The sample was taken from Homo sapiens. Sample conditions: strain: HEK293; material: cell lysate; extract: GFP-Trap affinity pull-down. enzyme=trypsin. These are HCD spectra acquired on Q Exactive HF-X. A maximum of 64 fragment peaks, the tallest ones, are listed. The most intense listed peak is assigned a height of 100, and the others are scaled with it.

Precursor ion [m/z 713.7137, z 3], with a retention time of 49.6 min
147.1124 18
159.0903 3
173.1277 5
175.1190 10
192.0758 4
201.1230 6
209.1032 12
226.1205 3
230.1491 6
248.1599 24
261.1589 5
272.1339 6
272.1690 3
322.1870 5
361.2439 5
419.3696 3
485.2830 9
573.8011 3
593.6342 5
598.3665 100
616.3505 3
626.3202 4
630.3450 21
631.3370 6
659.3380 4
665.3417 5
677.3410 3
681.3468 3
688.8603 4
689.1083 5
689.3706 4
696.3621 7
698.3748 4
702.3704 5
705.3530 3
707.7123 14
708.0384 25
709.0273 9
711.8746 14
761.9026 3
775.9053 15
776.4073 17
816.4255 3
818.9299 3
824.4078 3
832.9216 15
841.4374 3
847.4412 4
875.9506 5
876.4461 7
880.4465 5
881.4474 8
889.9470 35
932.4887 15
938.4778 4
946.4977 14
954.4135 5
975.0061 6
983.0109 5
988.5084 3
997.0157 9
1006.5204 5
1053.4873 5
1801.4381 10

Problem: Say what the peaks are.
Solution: 147.11 y1; 230.15 y2-H2O; 248.16 y2; 272.13 b2; 361.24 y3; 573.80 b10^2; 630.35 b11^2; 707.71 precursor-H2O^3; 708.04 precursor-NH3^3; 711.87 b12^2; 775.91 b13^2; 776.41 b13^2 13C; 824.41 b14-NH3^2; 832.92 b14^2; 880.45 y7; 889.95 b15^2; 946.50 b16^2; 983.01 y17-H2O^2; 988.51 b17-NH3^2; 997.02 b17^2

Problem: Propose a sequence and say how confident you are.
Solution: RDAYVSRLNAIYQNNLTK (almost certain)

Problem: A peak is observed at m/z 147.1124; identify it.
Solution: The peak at m/z 147.1124 is assigned to y1, which represents the last residue (K), charge 1+.

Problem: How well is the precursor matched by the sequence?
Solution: Against the calculated m/z of 713.7150, the error is -1.9 ppm.

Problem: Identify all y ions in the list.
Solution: y1, y2, y3 and y7.